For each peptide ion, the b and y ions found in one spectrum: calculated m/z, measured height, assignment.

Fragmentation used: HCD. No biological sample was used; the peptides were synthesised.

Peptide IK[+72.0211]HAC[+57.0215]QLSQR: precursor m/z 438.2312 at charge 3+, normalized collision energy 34
175.119	29 y1
226.137	3 b3^2
303.178	15 y2
314.207	7 b2
390.210	100 y3
451.266	44 b3
503.294	53 y4
522.303	12 b4
631.352	24 y5

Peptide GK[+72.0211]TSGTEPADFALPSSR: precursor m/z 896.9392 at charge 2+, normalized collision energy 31
175.119	13 y1
258.145	26 b2
262.151	3 y2
349.183	3 y3
359.193	25 b3
446.236	100 y4
503.246	3 b5
530.775	6 y10^2
559.320	16 y5
604.294	2 b6
630.357	17 y6
674.325	1 b13^2
733.336	6 b7
766.367	2 b15^2
768.370	1 y15^2
777.425	17 y7
868.429	1 y16^2
892.452	7 y8
901.426	6 b9
963.489	3 y9
1060.542	75 y10
1189.585	15 y11
1290.632	3 y12
1347.643	15 b13
1347.654	15 y13
1434.686	13 y14
1531.728	1 b15
1535.734	11 y15

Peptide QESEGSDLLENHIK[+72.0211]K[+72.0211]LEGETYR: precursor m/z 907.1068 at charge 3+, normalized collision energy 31
175.119	100 y1
258.108	88 b2
338.182	7 y2
439.230	25 y3
531.205	1 b5
618.237	4 b6
625.294	28 y5
634.330	17 y9^2
754.337	22 y6
759.402	24 y11^2
826.892	3 b14^2
867.421	30 y7
880.944	41 y13^2
937.486	22 y14^2
994.028	22 y15^2
1051.542	20 y16^2
1067.537	47 y8
1088.474	5 b10
1095.058	16 y17^2
1123.569	37 y18^2
1202.517	5 b11
1231.606	29 y20^2
1267.653	36 y9
1296.127	4 y21^2
1380.737	20 y10
1631.839	9 y12
1652.776	3 b14

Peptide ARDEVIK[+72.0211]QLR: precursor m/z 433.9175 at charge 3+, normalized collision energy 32
175.119	29 y1
208.634	1 y3^2
228.146	3 b2
236.611	3 b4^2
288.203	17 y2
308.692	13 y4^2
343.172	7 b3
365.235	11 y5^2
414.769	1 y6^2
416.262	59 y3
442.745	1 b7^2
472.215	66 b4
506.775	1 b8^2
571.283	84 b5
614.854	1 y9^2
616.378	100 y4
684.367	23 b6
729.462	25 y5
884.484	3 b7
1012.542	2 b8

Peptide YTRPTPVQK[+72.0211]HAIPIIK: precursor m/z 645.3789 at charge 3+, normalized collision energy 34
147.113	43 y1
187.144	1 y3^2
260.197	28 y2
310.164	2 b5^2
358.690	6 b6^2
373.281	2 y3
396.261	8 y7^2
408.224	3 b7^2
421.219	8 b3
470.334	40 y4
472.253	3 b8^2
496.319	3 y8^2
572.311	9 b9^2
583.418	5 y5
619.320	18 b5
640.841	46 b10^2
654.455	18 y6
658.408	4 y11^2
676.359	100 b11^2
732.902	100 b12^2
757.459	2 y13^2
781.428	15 b13^2
791.514	17 y7
815.441	21 b7
837.970	17 b14^2
894.512	2 b15^2
943.500	27 b8
991.630	8 y8
1143.616	27 b9
1280.675	2 b10
1351.712	4 b11
1464.796	8 b12

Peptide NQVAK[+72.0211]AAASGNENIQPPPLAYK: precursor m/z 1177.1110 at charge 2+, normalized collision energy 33
147.113	4 y1
243.109	28 b2
310.176	4 y2
342.177	21 b3
381.213	5 y3
413.214	8 b4
591.350	9 y5
613.330	5 b5
684.367	5 b6
688.403	24 y6
755.405	5 b7
785.456	100 y7
826.442	3 b8
1440.748	5 y13
1527.780	7 y14
1598.817	5 y15
1669.854	5 y16

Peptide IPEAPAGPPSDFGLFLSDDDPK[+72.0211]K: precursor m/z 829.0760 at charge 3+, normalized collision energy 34
147.113	12 y1
211.144	4 b2
340.187	3 b3
347.229	10 y2
411.224	11 b4
444.282	100 y3
559.309	14 y4
579.314	11 b6
636.335	26 b7
674.336	13 y5
733.388	7 b8
789.362	22 y6
876.395	76 y7
917.473	3 b10
989.476	42 y18^2
989.479	42 y8
1032.500	33 b11
1136.547	28 y9
1179.568	4 b12
1236.589	64 b13
1249.631	2 y10
1306.652	5 y11
1349.674	22 b14
1496.742	4 b15

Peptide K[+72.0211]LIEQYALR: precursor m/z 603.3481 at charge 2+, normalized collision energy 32
175.119	65 y1
288.203	29 y2
314.207	59 b2
342.700	3 b5^2
359.240	12 y3
427.292	10 b3
446.748	4 y7^2
650.362	34 y5
779.405	63 y6
892.489	100 y7
918.493	1 b7
1005.573	19 y8

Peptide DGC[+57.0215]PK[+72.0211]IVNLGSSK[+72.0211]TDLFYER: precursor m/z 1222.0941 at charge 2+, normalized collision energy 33
175.119	63 y1
467.225	28 y3
614.293	21 y4
727.377	53 y5
842.404	17 y6
1143.568	19 y8
1230.600	13 y9
1374.654	100 y11
1487.738	27 y12
1601.781	64 y13
1700.849	66 y14

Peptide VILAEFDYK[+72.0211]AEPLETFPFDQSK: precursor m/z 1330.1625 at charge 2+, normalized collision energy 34
147.113	2 y1
213.160	23 b2
234.145	5 y2
326.244	14 b3
362.203	8 y3
397.281	8 b4
477.230	12 y4
526.324	6 b5
624.299	5 y5
673.392	2 b6
676.343	1 b11^2
721.352	100 y6
788.419	7 b7
868.420	19 y7
951.482	2 b8
969.468	13 y8
1098.510	7 y9
1151.598	2 b9
1211.594	3 y10
1308.647	33 y11
1437.690	6 y12
1508.727	10 y13
1708.843	3 y14

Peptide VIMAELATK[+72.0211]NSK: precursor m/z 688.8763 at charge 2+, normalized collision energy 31
147.113	57 y1
213.160	100 b2
234.145	8 y2
344.200	46 b3
348.188	49 y3
415.237	11 b4
544.280	13 b5
548.304	33 y4
639.342	7 y11^2
649.352	20 y5
657.364	1 b6
720.389	23 y6
728.401	2 b7
833.473	37 y7
962.515	21 y8
1033.552	29 y9
1143.608	2 b10
1164.593	50 y10
1277.677	2 y11